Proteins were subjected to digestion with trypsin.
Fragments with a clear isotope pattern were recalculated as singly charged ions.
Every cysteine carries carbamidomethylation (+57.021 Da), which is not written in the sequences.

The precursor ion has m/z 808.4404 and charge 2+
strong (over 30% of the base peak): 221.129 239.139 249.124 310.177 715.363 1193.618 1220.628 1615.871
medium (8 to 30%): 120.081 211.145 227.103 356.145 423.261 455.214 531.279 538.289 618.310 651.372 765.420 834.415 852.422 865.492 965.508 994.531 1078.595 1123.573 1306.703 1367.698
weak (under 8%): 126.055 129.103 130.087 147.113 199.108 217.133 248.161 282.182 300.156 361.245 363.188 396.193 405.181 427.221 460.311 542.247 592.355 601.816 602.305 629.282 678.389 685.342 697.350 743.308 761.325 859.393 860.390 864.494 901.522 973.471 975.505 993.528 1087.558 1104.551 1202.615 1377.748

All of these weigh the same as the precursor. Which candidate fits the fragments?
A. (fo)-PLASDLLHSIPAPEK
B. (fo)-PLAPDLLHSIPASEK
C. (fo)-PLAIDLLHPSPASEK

Chosen: C ((fo)-PLAIDLLHPSPASEK).

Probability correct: 90%
Marked peaks:
| m/z | ion |
|---|---|
| 126.055 | b1 |
| 129.103 | y1-H2O |
| 130.087 | y1-NH3 |
| 147.113 | y1 |
| 211.145 | a2 |
| 221.129 | b2-H2O |
| 239.139 | b2 |
| 282.182 | a3 |
| 300.156 | int. AID |
| 310.177 | b3 |
| 363.188 | y3 |
| 423.261 | b4 |
| 531.279 | y5 |
| 538.289 | b5 |
| 618.310 | y6 |
| 651.372 | b6 |
| 697.350 | y7-H2O |
| 715.363 | y7 |
| 834.415 | y8-H2O |
| 852.422 | y8 |
| 901.522 | b8 |
| 965.508 | y9 |
| 1078.595 | y10 |
| 1193.618 | y11 |
| 1306.703 | y12 |
| 1377.748 | y13 |
| 1615.871 | prec |